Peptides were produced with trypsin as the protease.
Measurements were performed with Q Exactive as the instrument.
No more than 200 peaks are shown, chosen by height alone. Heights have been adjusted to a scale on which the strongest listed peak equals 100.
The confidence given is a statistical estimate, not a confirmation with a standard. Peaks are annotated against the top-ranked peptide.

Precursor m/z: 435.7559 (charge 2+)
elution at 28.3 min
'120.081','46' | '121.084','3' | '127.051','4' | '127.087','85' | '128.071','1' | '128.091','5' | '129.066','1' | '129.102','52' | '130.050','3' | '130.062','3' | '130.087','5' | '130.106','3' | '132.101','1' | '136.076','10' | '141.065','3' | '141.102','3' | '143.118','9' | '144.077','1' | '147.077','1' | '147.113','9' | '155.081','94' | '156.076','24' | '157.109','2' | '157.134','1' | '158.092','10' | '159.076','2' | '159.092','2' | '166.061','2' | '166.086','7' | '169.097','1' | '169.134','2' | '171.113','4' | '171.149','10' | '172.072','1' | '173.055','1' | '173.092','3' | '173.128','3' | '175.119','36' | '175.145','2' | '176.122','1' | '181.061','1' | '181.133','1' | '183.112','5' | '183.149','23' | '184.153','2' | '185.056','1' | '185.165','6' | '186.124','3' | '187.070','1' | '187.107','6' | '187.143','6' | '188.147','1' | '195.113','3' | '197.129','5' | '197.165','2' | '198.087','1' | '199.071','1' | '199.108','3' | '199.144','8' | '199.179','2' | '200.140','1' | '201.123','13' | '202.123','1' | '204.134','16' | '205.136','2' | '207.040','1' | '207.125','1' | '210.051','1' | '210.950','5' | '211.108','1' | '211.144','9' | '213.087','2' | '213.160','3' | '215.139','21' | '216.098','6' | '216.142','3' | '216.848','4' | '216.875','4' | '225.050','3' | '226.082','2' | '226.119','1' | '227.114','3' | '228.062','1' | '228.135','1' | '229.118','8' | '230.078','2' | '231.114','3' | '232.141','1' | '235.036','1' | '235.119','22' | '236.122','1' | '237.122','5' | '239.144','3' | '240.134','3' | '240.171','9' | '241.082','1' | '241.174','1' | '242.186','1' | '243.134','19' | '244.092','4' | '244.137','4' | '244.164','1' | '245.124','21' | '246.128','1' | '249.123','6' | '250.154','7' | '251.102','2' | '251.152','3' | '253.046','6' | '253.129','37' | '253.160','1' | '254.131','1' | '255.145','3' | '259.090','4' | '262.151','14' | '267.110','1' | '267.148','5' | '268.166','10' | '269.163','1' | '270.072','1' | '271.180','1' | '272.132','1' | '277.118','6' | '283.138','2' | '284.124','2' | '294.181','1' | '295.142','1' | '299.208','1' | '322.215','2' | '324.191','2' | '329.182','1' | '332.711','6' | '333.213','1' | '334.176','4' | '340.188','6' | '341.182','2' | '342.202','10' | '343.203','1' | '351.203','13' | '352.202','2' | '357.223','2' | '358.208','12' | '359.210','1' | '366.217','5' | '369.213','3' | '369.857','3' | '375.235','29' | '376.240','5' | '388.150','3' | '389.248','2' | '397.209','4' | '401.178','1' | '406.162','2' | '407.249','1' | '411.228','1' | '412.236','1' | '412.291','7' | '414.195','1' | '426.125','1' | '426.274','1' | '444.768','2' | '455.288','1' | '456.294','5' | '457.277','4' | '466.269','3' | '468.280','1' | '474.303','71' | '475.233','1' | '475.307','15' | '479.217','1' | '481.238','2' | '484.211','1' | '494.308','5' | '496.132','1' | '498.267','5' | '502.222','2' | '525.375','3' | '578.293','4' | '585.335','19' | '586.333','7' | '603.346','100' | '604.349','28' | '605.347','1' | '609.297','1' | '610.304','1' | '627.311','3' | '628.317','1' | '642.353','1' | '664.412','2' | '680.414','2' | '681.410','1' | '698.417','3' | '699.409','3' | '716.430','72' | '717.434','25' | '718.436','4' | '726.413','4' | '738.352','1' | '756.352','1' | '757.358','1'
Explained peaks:
m/z 175.119: y1 +R
m/z 262.151: y2 +S
m/z 375.235: y3 +L
m/z 474.303: y4 +V
m/z 603.346: y5 +E
m/z 716.430: y6 +L
m/z 407.249: y7^2+ +P
m/z 155.081: b2 +GP
m/z 268.166: b3 +L
m/z 397.209: b4 +E
m/z 157.109: y1-H2O
m/z 158.092: y1-NH3
m/z 245.124: y2-NH3
m/z 357.223: y3-H2O
m/z 358.208: y3-NH3
m/z 456.294: y4-H2O
m/z 457.277: y4-NH3
m/z 585.335: y5-H2O
m/z 698.417: y6-H2O
m/z 699.409: y6-NH3
m/z 250.154: b3-H2O
m/z 127.087: a2
m/z 240.171: a3
m/z 369.213: a4
m/z 173.128: int(LS-CO)
m/z 183.112: int(LS-H2O)
m/z 183.149: int(PL-CO)
m/z 185.165: int(VL-CO)
m/z 201.123: int(LS)
m/z 211.108: int(EV-H2O)
m/z 211.144: int(PL)
m/z 213.160: int(VL)
m/z 215.139: int(LE-CO)
m/z 229.118: int(EV)
m/z 243.134: int(LE)
m/z 324.191: int(LEV-H2O)
m/z 340.188: int(PLE)
m/z 342.202: int(LEV)
m/z 455.288: int(LEVL)
m/z 128.091: a2 isotope
m/z 176.122: y1 isotope
m/z 184.153: int(PL-CO) isotope
m/z 216.142: int(LE-CO) isotope
m/z 241.174: a3 isotope
m/z 244.137: int(LE) isotope
m/z 246.128: y2-NH3 isotope
m/z 343.203: int(LEV) isotope
m/z 359.210: y3-NH3 isotope
m/z 376.240: y3 isotope
m/z 475.307: y4 isotope
m/z 586.333: y5-H2O isotope
m/z 604.349: y5 isotope
m/z 605.347: y5 2nd isotope
m/z 717.434: y6 isotope
m/z 718.436: y6 2nd isotope
Shortlist: {"GPLEVLSR": "99%"}
Modifications: none
Chemical formula: C38H67N11O12
Error: +0.2 ppm
Share of listed intensity explained: 60%
Backbone bonds with an ion: 7 of 7
Order taken from the database: none